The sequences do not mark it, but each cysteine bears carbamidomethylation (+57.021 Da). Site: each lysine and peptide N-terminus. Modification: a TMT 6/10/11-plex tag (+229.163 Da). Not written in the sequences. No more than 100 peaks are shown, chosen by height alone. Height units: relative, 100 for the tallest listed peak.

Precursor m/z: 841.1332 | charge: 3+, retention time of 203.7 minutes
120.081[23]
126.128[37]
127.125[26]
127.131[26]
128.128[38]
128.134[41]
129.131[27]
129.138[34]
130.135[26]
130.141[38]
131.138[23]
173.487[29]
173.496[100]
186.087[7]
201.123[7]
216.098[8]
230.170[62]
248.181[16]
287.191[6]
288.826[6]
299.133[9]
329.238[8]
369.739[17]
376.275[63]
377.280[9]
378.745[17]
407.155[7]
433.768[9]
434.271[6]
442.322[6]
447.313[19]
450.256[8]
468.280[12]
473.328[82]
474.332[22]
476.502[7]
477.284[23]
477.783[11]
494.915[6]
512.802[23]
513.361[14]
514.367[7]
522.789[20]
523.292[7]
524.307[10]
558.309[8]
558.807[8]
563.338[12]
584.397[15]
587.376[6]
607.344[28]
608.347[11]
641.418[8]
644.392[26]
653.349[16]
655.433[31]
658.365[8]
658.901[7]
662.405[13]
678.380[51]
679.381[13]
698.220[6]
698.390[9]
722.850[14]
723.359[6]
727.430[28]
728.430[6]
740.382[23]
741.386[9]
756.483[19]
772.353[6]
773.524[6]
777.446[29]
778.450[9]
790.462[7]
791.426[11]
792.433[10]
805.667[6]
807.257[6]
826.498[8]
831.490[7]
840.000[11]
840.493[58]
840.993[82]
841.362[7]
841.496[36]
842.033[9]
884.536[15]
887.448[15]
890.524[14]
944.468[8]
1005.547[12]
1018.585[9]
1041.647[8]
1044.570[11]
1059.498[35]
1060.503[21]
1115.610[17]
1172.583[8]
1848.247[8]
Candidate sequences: {"VIAAATQCALSTSQLVACAK": "firm, 99%"}
Modified residues: only the fixed ones
Chemical formula: C102[13C]8H191N27[15N]2O33S2
Theoretical neutral mass: 2520.3810 Da
Error: -1.3 ppm
Matched intensity: 41%
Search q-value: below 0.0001
Neutral mass: 2520.378 Da
Annotation:
reporter 126.128
reporter 127.125
reporter 127.131
reporter 128.128
reporter 128.134
reporter 129.131
reporter 129.138
reporter 130.135
reporter 130.141
reporter 131.138
tag ion 230.170
b1 329.238
y1 376.275
y1 iso1 377.280
b2 442.322
y2 447.313
b3 513.361
b3 iso1 514.367
b4 584.397
y3 607.344
y3 iso1 608.347
b5 655.433
y4 678.380
y4 iso1 679.381
b6 756.483
y5 777.446
y5 iso1 778.450
b7 884.536
y6 890.524
y7 1018.585
b8 1044.570
b9 1115.610

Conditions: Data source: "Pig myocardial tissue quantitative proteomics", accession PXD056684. In terms of species, the sample is from Sus scrofa domesticus. Experimental condition: strain: Large White; material: myocardial tissue. The protein sample was treated with trypsin for digestion. Spectra were recorded on Orbitrap Fusion using HCD fragmentation.